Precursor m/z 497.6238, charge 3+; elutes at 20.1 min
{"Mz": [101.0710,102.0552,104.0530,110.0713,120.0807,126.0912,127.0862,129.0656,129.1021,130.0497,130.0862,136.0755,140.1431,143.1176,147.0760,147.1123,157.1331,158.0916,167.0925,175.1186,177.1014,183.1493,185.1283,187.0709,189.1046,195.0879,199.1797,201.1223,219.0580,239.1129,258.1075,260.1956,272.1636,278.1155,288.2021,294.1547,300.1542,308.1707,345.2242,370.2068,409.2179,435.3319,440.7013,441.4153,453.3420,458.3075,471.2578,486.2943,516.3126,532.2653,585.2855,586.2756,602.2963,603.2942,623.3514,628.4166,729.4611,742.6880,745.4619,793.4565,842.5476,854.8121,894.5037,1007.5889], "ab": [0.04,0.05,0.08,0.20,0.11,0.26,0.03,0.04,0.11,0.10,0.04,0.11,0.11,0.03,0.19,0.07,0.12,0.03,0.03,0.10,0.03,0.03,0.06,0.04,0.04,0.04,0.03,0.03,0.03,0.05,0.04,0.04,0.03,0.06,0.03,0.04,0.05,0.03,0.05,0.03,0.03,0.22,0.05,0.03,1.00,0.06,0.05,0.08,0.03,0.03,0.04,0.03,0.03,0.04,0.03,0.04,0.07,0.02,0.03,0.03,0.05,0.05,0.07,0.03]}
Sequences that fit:
* LAGELITK(ac)HPELK | 99%
Modifications: acetylation on K8 | Chemical formula: C68H115N17O20 | Mass error: -0.6 ppm | Protein match: Transcriptional accessory protein (SCO6743, Q9X7P9) | Residues: 399-411 | Species: Streptomyces coelicolor | Measured neutral mass: 1489.850 Da | Order not shown by the fragments: L1-A2, G3-L5, P10-E11
Labelled peaks: y1 147.1123, y2 260.1956, y4 486.2943, y5 623.3514, y6 793.4565, y7 894.5037, y8 1007.5889, b2 185.1283, y1-H2O 129.1021, y1-NH3 130.0862, a2 157.1331, E immonium 102.0552, H immonium 110.0713, K(ac)-NH3 immonium 126.0912, K(ac) immonium 143.1176

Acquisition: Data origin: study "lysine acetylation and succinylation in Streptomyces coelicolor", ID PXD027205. The biological material was derived from Streptomyces coelicolor. Mycelium from TSB with 50 mM glucose was lysed in urea buffer with deacetylase inhibitors, TCA-precipitated and trypsin-digested. Acetyl- or succinyl-lysine peptides were enriched with antibody beads and run by nanoLC-MS/MS, data-dependent top 20, on a Q Exactive Orbitrap. Recorded for this sample: strain: M145; material: mycelium cells; medium: TSB with 50 mM glucose; time: log phase, 2 days. Digest: trypsin. Instrument: Q Exactive HF-X (fragmentation by HCD).